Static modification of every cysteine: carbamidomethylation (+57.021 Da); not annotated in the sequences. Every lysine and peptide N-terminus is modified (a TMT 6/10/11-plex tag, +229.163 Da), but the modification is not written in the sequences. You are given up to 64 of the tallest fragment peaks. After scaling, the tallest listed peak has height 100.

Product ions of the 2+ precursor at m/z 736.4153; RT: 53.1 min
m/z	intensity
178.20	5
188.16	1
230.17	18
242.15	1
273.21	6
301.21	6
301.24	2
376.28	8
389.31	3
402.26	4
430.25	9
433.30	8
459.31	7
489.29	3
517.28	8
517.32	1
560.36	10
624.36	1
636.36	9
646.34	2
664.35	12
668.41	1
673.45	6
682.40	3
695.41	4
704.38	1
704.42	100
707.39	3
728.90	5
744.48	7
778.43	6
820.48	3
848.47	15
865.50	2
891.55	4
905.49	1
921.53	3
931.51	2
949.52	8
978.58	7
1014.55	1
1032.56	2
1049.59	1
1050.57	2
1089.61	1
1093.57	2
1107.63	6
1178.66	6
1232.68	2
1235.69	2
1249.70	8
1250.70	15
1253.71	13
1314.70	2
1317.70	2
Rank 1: AESFALTM(ox)K
Reliability: very high
Runners-up: none
PTMs: oxidation on M8 | Chemical formula: C60[13C]8H112N12[15N]2O19S | Calculated monoisotopic mass: 1470.8158 Da | Mass error: +0.2 ppm | Organism: Mus musculus | Observed mass: 1470.816 Da | Order not shown by the fragments: A5-L6
Peak annotations: 230.17 whole tag, 273.21 a1, 301.21 b1, 376.28 y1, 402.26 a2, 430.25 b2, 459.31 y2-CH4SO, 489.29 a3, 517.28 b3, 560.36 y3-CH4SO, 624.36 y3, 636.36 a4, 646.34 b4-H2O, 664.35 b4, 673.45 y4-CH4SO, 704.42 precursor-CH4SO++, 744.48 y5-CH4SO, 820.48 a6, 848.47 b6, 891.55 y6-CH4SO, 921.53 a7, 931.51 b7-H2O, 949.52 b7, 978.58 y7-CH4SO, 1032.56 b8-CH4SO, 1107.63 y8-CH4SO

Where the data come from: Origin (species): Mus musculus. Conditions of this sample: run type: fraction series; material: liver; genotype: Hlcs floxed; time: 24 h fasted; tmt mix: eGFP-injected control and iCre-injected Hlcs liver knockout; fraction: 7. Digestion of the proteins employed trypsin. For these measurements the instrument was Orbitrap Fusion Lumos and fragmentation was done by HCD.